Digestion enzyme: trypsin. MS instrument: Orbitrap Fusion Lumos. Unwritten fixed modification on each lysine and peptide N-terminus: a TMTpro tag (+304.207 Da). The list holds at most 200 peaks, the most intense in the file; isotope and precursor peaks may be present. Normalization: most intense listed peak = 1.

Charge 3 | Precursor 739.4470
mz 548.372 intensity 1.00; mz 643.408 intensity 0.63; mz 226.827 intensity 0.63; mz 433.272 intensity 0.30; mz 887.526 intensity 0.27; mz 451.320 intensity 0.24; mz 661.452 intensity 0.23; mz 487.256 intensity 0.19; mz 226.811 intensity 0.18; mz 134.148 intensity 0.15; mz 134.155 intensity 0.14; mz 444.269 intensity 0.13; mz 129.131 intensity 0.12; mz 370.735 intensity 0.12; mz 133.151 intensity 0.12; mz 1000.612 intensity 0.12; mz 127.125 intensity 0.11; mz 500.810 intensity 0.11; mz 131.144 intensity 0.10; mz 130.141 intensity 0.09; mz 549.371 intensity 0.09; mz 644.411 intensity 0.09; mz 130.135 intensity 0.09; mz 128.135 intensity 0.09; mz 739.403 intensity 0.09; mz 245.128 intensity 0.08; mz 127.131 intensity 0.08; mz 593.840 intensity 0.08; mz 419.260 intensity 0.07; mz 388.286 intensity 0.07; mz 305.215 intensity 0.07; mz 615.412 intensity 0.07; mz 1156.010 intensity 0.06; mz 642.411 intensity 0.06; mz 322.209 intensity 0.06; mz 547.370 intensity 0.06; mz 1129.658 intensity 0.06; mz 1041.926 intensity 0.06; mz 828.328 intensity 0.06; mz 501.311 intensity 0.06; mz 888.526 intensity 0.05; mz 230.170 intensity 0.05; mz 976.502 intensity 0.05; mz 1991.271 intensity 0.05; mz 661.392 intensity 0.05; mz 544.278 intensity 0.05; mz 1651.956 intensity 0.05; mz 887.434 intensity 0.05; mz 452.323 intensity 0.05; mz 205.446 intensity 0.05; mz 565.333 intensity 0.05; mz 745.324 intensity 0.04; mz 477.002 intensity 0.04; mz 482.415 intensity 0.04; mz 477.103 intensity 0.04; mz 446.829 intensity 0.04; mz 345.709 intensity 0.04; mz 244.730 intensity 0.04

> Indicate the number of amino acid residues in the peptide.
15 amino acid residues.

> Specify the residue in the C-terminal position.
Lysine (K).

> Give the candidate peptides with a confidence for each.
QPLPFLEGAGQIIPK
Confidence in the match: high
Close rivals: none

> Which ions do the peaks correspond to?
127.125: reporter | 127.131: reporter | 128.135: reporter | 129.131: reporter | 130.135: reporter | 130.141: reporter | 131.144: reporter | 133.151: reporter | 134.148: reporter | 134.155: reporter | 245.128: internal-PF | 305.215: cleaved tag | 433.272: b1 | 451.320: y1 | 452.323: y1 M+1 | 487.256: internal-PFLE | 544.278: internal-PFLEG | 548.372: y2 | 549.371: y2 M+1 | 615.412: a3 | 643.408: b3 | 644.411: b3 M+1 | 661.452: y3 | 887.526: b5 | 888.526: b5 M+1 | 1000.612: b6 | 1129.658: b7 | 1651.956: b13-NH3

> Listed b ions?
b1, b3, b5, b6 and b7.